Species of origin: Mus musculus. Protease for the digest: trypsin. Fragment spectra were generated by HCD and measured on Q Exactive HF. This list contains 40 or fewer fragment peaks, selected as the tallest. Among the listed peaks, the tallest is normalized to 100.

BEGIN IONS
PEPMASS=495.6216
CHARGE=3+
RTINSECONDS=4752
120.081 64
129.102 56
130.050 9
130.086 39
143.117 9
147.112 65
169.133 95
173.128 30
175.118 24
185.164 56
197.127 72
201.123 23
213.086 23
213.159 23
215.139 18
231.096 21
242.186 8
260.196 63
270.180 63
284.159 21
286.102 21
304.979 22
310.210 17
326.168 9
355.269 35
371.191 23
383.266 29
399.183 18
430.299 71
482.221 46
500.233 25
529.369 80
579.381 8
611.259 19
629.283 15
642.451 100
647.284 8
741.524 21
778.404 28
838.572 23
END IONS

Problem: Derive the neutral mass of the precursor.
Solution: Neutral mass = 3 × (m/z − 1.00728) = 1483.843 Da.

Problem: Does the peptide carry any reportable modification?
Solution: No modifications to list.

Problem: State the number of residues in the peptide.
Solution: 14 residues in total.

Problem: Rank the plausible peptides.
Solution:
#1 ESSLTEPVIVGLLK - 99%

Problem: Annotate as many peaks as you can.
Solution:
* 129.102 = y1-H2O
* 130.086 = y1-NH3
* 147.112 = y1
* 242.186 = y2-H2O
* 260.196 = y2
* 270.180 = int(IVG)
* 286.102 = b3-H2O
* 310.210 = int(PVI)
* 326.168 = int(EPV)
* 355.269 = y3-H2O
* 383.266 = int(IVGL)
* 399.183 = b4-H2O
* 430.299 = y4
* 500.233 = b5-H2O
* 529.369 = y5
* 579.381 = int(PVIVGL)
* 642.451 = y6
* 647.284 = b6
* 741.524 = y7
* 838.572 = y8

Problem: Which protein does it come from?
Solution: Serine/threonine-protein phosphatase 2A 56 kDa regulatory subunit (Ppp2r5d, Q7TNL5), residues 347 to 360.